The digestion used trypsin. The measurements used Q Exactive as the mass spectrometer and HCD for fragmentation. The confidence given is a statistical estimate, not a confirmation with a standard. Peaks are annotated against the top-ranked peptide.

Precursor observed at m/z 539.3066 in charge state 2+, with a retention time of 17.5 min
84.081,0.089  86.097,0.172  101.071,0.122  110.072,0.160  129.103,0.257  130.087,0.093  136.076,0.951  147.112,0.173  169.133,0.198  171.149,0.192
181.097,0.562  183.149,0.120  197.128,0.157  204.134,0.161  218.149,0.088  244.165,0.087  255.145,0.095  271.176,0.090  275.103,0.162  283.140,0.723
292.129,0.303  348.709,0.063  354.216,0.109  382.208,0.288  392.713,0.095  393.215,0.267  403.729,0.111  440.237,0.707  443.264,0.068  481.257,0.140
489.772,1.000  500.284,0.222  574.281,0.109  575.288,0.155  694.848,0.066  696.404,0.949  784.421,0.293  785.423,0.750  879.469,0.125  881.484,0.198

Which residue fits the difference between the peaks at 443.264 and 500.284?
A residue mass of 57.021, that of glycine (G), matches the observed gap of 57.020.

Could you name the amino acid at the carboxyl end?
The residue is lysine (K).

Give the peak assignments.
147.112  y1
218.149  y2
443.264  y5
500.284  y6
696.404  y8
348.709  y8++
881.484  y10
489.772  y11++
197.128  b2
382.208  b4
129.103  y1-H2O
130.087  y1-NH3
271.176  y3-H2O
481.257  y11-NH3++
169.133  a2
354.216  a4
283.140  internal-PGQ
84.081  imm(K-NH3)
101.071  imm(Q)

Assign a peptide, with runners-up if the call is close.
VPGQPVGPGAAK
How sure: 0.99

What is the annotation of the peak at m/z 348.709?
m/z 348.709, ion y8++, the last 8 residues (PVGPGAAK), charge 2+.

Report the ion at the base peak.
m/z 489.772 is assigned as y11++, that is, the last 11 residues (PGQPVGPGAAK), charge 2+.